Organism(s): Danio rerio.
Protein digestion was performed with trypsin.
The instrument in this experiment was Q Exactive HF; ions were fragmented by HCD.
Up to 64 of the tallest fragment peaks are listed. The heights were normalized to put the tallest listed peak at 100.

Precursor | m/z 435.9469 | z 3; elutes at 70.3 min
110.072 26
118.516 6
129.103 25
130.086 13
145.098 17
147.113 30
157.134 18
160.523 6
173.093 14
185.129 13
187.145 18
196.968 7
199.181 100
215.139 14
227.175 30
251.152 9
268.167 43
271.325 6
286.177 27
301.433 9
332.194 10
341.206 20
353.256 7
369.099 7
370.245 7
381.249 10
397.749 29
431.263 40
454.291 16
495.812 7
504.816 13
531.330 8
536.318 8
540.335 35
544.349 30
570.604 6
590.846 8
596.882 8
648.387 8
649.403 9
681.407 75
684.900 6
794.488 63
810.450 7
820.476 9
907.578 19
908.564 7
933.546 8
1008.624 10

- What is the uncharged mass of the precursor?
  Computed: 1304.819 Da. Method: (m/z − 1.00728) × 3.

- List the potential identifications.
  ILATILHLGNLK (99%)

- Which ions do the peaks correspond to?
  147.113 y1
431.263 y4
544.349 y5
681.407 y6
341.206 y6 2+
794.488 y7
397.749 y7 2+
907.578 y8
454.291 y8 2+
1008.624 y9
504.816 y9 2+
540.335 y10 2+
596.882 y11 2+
227.175 b2
129.103 y1-H2O
130.086 y1-NH3
495.812 y9-H2O 2+
531.330 y10-H2O 2+
381.249 b4-H2O
199.181 a2
145.098 int. AT-CO
157.134 int. LA-CO
173.093 int. AT
185.129 int. LA
187.145 int. TI-CO
215.139 int. TI
251.152 int. LH
268.167 int. LAT-H2O
286.177 int. LAT
110.072 imm. H

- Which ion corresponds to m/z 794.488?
  The ion y7 gives the peak at m/z 794.488; it corresponds to the last 7 residues (LHLGNLK), charge 1+.

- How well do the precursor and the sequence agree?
  Expected m/z 435.9466; deviation +0.7 ppm.

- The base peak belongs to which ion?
  The signal at m/z 199.181 is annotated a2: the first 2 residues (IL), charge 1+, minus CO.

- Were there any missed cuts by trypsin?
  It has none.